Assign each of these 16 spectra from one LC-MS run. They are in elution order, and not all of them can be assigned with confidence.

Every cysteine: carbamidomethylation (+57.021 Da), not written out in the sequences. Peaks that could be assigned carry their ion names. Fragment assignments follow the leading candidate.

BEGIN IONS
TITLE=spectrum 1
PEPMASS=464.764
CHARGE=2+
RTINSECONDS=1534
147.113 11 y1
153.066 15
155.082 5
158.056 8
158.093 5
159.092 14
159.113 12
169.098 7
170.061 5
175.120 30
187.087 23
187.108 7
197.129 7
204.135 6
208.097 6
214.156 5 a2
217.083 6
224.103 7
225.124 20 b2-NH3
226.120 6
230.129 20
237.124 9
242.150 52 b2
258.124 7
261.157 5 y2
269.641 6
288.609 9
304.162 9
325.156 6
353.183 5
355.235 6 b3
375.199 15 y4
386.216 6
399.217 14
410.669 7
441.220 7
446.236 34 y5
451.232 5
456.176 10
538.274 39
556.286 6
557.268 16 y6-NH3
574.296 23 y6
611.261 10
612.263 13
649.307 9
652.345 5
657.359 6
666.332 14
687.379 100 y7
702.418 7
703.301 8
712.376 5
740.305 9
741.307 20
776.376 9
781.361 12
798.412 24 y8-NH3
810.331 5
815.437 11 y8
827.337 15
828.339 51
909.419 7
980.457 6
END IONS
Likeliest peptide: LQLQAGGNK
Chance of being right: 99%
Modified residues: none
Calculated monoisotopic mass: 927.5138 Da
Matched intensity: 37%
Species: Chlamydomonas reinhardtii
Likely co-fragmented peptide: VSECFER (2+), giving y1 175.120, b2 187.108, y2 304.162, y3 451.232, y4 611.261, y5 740.305, y6 827.337

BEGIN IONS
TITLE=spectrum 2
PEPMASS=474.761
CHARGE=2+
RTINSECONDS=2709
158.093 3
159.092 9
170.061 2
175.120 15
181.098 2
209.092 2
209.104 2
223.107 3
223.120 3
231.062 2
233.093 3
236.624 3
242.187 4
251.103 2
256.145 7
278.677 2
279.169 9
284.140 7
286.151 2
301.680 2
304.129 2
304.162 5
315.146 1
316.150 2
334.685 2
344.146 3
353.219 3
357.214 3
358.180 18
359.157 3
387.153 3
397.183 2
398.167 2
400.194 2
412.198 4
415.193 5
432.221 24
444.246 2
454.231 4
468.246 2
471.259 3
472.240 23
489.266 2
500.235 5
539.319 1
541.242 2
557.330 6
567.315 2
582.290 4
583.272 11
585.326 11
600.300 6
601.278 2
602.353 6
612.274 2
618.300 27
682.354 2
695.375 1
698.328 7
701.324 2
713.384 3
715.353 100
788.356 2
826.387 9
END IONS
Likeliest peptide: none found

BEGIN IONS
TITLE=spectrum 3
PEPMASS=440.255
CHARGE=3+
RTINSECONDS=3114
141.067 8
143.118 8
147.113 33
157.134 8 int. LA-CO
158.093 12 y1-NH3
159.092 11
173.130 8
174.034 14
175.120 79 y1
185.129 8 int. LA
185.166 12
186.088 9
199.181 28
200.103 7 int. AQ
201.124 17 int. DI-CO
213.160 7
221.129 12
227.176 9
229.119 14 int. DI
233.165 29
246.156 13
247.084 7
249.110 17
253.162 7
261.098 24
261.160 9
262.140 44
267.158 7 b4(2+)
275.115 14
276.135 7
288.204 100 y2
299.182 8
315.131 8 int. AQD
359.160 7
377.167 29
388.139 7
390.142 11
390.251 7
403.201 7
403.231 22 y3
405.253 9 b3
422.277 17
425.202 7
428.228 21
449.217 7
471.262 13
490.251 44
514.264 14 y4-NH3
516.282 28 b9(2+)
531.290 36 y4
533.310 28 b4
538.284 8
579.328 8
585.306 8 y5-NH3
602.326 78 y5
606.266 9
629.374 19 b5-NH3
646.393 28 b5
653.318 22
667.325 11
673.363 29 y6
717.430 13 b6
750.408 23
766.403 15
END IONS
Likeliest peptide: KYLQLAAQDIR
Chance of being right: 99%
Modified residues: none
Calculated monoisotopic mass: 1317.7405 Da
Matched intensity: 48%
Species: Chlamydomonas reinhardtii

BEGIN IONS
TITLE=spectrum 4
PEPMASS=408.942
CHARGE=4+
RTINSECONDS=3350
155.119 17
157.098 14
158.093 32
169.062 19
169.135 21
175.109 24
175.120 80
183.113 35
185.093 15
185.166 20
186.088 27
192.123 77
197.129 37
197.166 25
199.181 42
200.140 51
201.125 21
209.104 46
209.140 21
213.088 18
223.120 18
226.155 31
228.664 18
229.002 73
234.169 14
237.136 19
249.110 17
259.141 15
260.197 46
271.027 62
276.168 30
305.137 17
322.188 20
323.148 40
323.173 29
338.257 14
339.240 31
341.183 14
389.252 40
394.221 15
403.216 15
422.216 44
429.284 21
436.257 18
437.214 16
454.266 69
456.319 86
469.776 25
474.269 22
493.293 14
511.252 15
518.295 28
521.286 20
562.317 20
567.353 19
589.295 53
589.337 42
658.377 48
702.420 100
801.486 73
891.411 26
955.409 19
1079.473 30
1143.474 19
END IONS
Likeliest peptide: no peptide assigned
Seems to contain ions of: VNAHVLAELTR (3+), giving y1 175.120, y2 276.168, y3 389.252, b4 422.216, y4 518.295, b5 521.286, y7 801.486

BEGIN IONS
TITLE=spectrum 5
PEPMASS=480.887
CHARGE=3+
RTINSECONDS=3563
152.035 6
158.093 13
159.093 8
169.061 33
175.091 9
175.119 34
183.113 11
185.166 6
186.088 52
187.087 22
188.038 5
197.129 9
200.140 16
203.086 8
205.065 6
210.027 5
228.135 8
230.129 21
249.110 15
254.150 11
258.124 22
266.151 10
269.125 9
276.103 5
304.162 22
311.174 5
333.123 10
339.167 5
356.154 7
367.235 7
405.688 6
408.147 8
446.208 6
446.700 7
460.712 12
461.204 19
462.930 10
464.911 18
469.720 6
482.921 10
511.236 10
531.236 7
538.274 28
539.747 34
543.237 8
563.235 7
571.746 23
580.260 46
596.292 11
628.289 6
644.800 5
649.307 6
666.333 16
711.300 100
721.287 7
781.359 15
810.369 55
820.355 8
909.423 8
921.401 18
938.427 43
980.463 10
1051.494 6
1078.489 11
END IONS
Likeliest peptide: no reliable match
Seems to contain ions of: AWMAAQDQPHER (3+), giving y1 175.119, b2 258.124, y2 304.162, b5 531.236, y4 538.274, y5 666.333, y6 781.359, y7 909.423, y9 1051.494

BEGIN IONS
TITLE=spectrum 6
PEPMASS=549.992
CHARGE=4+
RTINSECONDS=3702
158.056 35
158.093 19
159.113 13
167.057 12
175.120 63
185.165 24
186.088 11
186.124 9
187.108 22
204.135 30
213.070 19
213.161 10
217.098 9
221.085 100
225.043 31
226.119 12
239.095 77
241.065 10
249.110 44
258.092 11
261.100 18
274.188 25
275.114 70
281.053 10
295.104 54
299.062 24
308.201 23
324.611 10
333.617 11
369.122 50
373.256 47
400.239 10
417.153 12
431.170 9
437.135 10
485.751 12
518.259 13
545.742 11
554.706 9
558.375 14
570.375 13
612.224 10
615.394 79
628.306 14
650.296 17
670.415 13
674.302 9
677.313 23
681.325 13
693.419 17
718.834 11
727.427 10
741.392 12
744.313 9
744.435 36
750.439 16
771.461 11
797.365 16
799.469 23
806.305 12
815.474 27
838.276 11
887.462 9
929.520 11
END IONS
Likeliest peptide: unassigned

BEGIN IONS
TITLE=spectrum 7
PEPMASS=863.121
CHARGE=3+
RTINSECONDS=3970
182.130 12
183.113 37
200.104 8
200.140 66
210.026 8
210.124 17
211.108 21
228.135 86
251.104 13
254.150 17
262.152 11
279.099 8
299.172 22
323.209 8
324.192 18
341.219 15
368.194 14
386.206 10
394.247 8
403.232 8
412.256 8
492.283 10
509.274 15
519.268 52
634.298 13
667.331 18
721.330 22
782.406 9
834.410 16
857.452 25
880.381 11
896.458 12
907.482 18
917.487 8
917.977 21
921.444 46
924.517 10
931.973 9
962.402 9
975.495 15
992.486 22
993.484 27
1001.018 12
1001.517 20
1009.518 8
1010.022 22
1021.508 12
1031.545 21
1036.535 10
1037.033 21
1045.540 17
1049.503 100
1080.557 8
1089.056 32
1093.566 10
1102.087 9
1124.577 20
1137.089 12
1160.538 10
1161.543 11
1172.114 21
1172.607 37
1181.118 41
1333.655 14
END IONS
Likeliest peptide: none found

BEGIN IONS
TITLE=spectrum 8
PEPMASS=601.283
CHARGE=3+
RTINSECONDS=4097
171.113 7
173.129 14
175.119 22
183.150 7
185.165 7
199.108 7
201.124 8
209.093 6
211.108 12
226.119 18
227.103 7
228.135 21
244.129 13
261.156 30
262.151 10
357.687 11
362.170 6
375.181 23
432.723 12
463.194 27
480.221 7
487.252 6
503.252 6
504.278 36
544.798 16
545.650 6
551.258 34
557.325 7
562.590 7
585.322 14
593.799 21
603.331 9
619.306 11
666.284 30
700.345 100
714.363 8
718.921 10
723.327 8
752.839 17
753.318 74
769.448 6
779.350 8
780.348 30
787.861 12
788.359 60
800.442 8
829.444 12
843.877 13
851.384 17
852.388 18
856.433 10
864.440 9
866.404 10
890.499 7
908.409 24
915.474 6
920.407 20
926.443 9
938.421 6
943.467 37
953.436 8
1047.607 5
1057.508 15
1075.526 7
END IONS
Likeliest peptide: none found

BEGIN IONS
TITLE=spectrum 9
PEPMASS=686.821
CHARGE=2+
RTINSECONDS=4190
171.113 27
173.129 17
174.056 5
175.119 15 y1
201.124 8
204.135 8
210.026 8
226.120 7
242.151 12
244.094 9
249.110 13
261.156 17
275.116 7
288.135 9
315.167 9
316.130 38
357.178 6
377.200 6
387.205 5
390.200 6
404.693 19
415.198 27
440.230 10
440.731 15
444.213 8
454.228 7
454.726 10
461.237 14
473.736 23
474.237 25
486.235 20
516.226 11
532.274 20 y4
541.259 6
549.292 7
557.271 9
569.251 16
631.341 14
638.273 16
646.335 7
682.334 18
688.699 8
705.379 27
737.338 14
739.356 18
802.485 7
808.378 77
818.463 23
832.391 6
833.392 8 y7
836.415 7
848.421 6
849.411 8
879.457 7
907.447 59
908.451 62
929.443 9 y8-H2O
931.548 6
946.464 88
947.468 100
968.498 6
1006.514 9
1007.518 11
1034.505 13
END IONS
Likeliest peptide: APADANSVDELDR
Chance of being right: 40%

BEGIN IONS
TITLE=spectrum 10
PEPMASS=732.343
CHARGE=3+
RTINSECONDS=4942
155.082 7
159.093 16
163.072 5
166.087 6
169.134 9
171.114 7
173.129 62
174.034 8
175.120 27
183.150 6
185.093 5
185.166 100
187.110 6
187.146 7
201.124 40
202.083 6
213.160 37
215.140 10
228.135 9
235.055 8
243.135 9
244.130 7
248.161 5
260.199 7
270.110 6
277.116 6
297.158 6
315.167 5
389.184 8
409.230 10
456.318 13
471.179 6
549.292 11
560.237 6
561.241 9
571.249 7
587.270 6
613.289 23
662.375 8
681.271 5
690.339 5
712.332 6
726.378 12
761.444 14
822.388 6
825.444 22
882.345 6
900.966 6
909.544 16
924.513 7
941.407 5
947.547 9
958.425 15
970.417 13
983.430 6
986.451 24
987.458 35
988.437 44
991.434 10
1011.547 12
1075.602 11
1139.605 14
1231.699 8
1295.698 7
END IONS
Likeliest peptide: unknown

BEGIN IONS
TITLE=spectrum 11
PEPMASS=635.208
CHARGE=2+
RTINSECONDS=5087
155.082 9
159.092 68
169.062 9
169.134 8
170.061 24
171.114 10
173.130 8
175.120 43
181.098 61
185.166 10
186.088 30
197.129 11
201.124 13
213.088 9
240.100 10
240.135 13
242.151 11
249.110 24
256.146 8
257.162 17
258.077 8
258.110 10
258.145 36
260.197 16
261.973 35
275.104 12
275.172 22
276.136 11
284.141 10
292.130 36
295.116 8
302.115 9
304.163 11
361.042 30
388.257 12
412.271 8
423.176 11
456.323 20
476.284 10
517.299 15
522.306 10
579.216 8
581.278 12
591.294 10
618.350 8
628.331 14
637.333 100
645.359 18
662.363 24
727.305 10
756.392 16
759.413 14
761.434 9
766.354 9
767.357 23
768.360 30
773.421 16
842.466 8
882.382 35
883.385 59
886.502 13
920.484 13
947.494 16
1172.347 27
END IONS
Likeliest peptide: no peptide assigned

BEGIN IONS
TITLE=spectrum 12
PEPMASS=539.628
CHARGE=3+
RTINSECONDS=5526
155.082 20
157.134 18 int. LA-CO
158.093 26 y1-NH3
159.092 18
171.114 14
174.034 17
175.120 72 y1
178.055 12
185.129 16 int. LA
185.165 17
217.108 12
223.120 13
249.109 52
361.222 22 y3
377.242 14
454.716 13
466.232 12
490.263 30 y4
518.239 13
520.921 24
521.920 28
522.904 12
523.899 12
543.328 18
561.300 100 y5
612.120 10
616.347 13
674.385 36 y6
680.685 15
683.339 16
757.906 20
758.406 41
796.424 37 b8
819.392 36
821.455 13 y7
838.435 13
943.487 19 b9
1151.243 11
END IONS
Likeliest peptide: LPTQGVEAFLAESVR
Chance of being right: 90%
Modified residues: none
Calculated monoisotopic mass: 1615.8570 Da
Matched intensity: 44%
Species: Chlamydomonas reinhardtii

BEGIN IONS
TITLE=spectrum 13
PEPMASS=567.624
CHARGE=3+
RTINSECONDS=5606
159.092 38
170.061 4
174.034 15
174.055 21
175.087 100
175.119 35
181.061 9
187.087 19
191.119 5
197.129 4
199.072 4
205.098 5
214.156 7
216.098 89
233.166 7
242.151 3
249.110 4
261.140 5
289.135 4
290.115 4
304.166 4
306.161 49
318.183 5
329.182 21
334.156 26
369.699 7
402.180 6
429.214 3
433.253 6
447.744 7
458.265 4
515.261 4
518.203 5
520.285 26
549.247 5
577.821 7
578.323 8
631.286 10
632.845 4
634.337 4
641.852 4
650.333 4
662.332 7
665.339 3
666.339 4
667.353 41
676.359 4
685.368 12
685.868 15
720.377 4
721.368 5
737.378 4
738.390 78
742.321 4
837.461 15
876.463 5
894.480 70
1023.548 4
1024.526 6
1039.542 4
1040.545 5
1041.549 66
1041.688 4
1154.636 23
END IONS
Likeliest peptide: no peptide assigned

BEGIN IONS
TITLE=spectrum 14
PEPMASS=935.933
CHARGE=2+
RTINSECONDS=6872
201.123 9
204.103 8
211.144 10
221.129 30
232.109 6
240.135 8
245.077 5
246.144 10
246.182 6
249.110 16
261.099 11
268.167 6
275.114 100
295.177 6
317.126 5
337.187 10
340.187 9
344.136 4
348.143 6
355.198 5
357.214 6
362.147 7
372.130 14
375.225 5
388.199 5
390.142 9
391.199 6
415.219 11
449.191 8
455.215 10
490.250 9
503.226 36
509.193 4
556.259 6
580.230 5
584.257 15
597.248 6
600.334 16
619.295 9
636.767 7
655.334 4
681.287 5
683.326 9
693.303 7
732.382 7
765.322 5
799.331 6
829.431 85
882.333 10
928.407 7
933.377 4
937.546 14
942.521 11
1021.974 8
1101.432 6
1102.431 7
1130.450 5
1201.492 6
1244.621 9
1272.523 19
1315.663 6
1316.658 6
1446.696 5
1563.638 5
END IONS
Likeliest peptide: unknown

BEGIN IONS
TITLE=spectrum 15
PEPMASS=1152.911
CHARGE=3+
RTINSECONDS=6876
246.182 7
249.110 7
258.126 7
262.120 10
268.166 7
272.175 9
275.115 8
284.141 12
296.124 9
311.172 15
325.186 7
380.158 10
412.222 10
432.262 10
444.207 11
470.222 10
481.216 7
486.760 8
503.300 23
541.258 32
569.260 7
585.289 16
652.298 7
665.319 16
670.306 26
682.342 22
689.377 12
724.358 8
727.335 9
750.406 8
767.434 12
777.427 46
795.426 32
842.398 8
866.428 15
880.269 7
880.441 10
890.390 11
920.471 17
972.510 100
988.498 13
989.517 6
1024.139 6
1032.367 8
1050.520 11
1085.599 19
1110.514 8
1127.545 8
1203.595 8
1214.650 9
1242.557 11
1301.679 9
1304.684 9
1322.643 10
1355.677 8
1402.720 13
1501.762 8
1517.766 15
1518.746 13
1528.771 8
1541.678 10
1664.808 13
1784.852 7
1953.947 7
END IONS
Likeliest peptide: not identified

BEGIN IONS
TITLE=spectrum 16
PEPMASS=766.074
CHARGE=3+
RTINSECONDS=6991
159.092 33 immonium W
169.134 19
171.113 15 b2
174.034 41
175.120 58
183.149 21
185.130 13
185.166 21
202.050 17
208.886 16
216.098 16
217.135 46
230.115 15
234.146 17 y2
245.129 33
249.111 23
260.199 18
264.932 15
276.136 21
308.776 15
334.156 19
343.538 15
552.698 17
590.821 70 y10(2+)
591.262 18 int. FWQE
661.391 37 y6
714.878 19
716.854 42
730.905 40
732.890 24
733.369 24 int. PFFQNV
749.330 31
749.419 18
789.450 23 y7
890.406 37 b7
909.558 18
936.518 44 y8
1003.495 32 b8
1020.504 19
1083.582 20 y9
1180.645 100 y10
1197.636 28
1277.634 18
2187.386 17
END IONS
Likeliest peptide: GIFWQEEIIPFFQNVTLSK
Chance of being right: 99%
Modified residues: none
Calculated monoisotopic mass: 2295.1940 Da
Matched intensity: 39%
Species: Chlamydomonas reinhardtii

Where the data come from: The sample analysed here came from Chlamydomonas reinhardtii. The study examines how the LHC-like protein LHL4, induced by UV-B and blue light photoreceptor signalling in Chlamydomonas reinhardtii, protects photosystem II under light stress. Crosslinking mass spectrometry was applied to LHL4-containing blue native gel bands from thylakoids to map its interaction with monomeric photosystem II core complexes. Mildly lysed cells crosslinked with DMTMM, thylakoids purified and separated by BN-PAGE; LHL4 bands excised, re-crosslinked, in-gel digested; 180 min LC gradient, Orbitrap Exploris 480, stepped HCD, charge 3-8. Digestion of the proteins employed trypsin. Run on Orbitrap Exploris 480.